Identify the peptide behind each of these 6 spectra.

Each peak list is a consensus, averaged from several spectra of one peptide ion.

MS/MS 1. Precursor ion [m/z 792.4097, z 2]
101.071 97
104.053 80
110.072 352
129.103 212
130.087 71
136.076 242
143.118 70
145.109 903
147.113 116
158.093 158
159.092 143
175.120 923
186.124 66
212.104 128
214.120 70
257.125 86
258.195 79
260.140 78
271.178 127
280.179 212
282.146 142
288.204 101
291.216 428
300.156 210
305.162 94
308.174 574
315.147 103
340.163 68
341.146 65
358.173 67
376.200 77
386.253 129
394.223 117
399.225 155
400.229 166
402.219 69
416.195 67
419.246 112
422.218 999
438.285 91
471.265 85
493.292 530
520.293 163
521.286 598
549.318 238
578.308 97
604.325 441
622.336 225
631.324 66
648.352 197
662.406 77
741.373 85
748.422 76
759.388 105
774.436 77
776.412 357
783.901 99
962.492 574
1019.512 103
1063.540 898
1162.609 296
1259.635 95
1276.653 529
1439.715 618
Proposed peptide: [+144.1021]-YNVTWQQTMLR
Posterior probability: 0.99
Share of listed intensity explained: 72%
Marked peaks: 422.218 b2, 175.120 y1, 145.109 whole tag, 1063.540 y8, 521.286 b3, 308.174 b1, 962.492 y7, 493.292 a3, 1276.653 y10, 604.325 b4-18, 776.412 y6, 1162.609 y9, 136.076 immonium Y, 622.336 b4, 280.179 a1, 648.352 y5, 520.293 y4, 158.093 y1-17, 159.092 immonium W, 271.178 y2-17, 394.223 a2, 419.246 y3, 759.388 y6-17, 315.147 internal-WQ, 288.204 y2, 783.901 p-17^2+, 101.071 immonium Q, 1259.635 y10-17, 257.125 internal-QQ, 104.053 immonium M, 214.120 internal-NV, 402.219 y3-17, 340.163 internal-QQT-18, 416.195 internal-TWQ, 358.173 internal-QQT, 631.324 y5-17, 186.124 internal-NV-28

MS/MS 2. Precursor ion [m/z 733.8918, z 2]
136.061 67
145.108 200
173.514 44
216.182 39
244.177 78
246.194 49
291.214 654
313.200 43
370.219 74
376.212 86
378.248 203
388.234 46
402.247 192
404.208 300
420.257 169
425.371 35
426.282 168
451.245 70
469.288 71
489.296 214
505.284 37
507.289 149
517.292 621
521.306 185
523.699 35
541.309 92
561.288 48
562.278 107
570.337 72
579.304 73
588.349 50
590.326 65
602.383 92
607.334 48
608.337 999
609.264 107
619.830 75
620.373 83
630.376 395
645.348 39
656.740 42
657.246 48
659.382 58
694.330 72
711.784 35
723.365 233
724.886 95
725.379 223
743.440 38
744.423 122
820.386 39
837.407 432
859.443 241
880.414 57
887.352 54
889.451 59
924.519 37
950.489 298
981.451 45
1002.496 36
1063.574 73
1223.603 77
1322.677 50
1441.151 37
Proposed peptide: [+144.1021]-VC[+57.0215]LLNDSTEK[+144.1021]
Posterior probability: 0.99
Share of listed intensity explained: 71%
Marked peaks: 608.337 y4, 291.214 y1, 517.292 b3, 837.407 y6, 630.376 b4, 404.208 b2, 950.489 y7, 859.443 b6, 723.365 y5, 725.379 p-17^2+, 489.296 a3, 145.108 whole tag, 402.247 y2-18, 521.306 y3, 420.257 y2, 744.423 b5, 724.886 p-18^2+, 602.383 a4, 376.212 a2, 244.177 b1, 1223.603 y9, 1063.574 y8, 590.326 y4-18, 820.386 y6-17, 216.182 a1

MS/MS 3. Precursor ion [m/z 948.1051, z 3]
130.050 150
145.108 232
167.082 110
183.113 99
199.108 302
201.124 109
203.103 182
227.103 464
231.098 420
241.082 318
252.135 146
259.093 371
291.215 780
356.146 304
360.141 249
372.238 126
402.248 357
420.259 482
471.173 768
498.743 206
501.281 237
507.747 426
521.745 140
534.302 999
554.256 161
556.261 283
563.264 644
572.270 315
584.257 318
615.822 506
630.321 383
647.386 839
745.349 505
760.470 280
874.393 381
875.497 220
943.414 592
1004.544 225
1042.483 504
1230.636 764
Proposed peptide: [+144.1021]-VQEEDES[+79.9663]VTEELPEEDIINEK[+144.1021]
Posterior probability: 0.98
Share of listed intensity explained: 83%
Marked peaks: 534.302 y3, 647.386 y4, 291.215 y1, 471.173 internal-PEED, 1230.636 y9, 943.414 b7-98, 615.822 y9^2+, 745.349 b5, 1042.483 b8-98, 420.259 y2, 227.103 internal-PE, 231.098 internal-TE, 630.321 b4, 874.393 b6, 259.093 internal-EE, 402.248 y2-18, 584.257 internal-PEEDI, 241.082 internal-EE-18, 356.146 internal-PEE, 199.108 internal-PE-28, 760.470 y5, 360.141 internal-TEE, 501.281 b3, 145.108 whole tag, 1004.544 y7, 875.497 y6, 203.103 internal-TE-28, 372.238 b2, 201.124 internal-VT, 183.113 internal-VT-18

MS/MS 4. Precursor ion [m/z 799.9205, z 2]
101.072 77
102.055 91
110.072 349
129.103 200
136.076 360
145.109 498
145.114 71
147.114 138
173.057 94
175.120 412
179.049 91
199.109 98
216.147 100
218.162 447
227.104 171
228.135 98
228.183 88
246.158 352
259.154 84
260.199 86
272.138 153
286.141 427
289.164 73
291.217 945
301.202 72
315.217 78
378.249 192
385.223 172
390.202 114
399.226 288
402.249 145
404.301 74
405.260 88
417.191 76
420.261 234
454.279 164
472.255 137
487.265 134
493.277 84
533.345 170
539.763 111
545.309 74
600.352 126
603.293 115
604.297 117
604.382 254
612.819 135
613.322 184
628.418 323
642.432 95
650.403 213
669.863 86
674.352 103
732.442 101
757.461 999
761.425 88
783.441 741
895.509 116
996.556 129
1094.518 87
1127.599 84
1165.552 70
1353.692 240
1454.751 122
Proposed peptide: [+144.1021]-TPEMTYQALEK[+144.1021]
Posterior probability: 0.99
Share of listed intensity explained: 37%
Marked peaks: 291.217 y1, 145.109 whole tag, 218.162 a1, 136.076 immonium Y, 246.158 b1, 604.382 y4, 1353.692 y10, 420.261 y2, 533.345 y3, 402.249 y2-18, 472.255 b3, 996.556 y7, 895.509 y6, 603.293 b4, 732.442 y5, 102.055 immonium E, 1127.599 y8, 315.217 a2, 101.072 immonium Q

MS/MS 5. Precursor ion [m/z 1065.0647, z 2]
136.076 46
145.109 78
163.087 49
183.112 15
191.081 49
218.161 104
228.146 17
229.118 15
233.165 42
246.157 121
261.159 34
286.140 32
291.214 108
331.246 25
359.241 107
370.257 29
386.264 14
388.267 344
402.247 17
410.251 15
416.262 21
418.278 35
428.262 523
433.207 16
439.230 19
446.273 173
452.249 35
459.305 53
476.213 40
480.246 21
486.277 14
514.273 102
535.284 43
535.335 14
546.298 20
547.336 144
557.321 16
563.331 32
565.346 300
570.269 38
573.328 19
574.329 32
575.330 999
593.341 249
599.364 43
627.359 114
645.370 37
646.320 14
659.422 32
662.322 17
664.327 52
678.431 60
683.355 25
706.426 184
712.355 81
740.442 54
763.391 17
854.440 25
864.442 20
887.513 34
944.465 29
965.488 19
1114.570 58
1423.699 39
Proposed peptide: [+144.1021]-TISFIPPDGIFNLMTYR
Posterior probability: 0.99
Share of listed intensity explained: 66%
Marked peaks: 575.330 b4-18, 428.262 b3-18, 565.346 a4, 593.341 b4, 706.426 b5, 446.273 b3, 246.157 b1, 359.241 b2, 218.161 a1, 712.355 y12^2+, 145.109 whole tag, 678.431 a5, 1114.570 y9, 136.076 immonium Y, 233.165 internal-FI-28, 1423.699 y12, 570.269 y4, 418.278 a3, 261.159 internal-FI, 286.140 internal-DGI, 944.465 y7, 331.246 a2, 683.355 y5, 480.246 internal-PPDGI, 439.230 y3, 433.207 internal-DGIF

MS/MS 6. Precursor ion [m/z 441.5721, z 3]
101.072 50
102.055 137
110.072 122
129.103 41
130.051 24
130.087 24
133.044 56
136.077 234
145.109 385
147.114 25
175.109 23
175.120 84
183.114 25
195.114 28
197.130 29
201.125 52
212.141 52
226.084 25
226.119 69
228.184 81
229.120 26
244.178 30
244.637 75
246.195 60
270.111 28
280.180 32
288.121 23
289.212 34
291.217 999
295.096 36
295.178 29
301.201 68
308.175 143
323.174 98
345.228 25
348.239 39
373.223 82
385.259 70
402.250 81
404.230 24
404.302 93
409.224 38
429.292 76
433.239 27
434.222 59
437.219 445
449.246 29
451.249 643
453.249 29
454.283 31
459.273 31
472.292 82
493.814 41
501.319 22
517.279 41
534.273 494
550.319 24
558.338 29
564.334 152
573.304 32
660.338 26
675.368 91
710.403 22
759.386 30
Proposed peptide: [+144.1021]-YEPPQIC[+57.0215]K[+144.1021]
Posterior probability: 0.99
Share of listed intensity explained: 68%
Marked peaks: 291.217 y1, 451.249 y2, 534.273 b3, 437.219 b2, 145.109 whole tag, 136.077 immonium Y, 564.334 y3, 308.175 b1, 102.055 immonium E, 323.174 internal-PPQ, 675.368 y4-17, 226.119 internal-PQ, 434.222 y2-17, 133.044 immonium C(cam), 101.072 immonium Q, 409.224 a2, 280.180 a1, 759.386 b5, 195.114 internal-PP, 433.239 y2-18

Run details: The sample was taken from Plasmodium falciparum. Fragmentation used: HCD.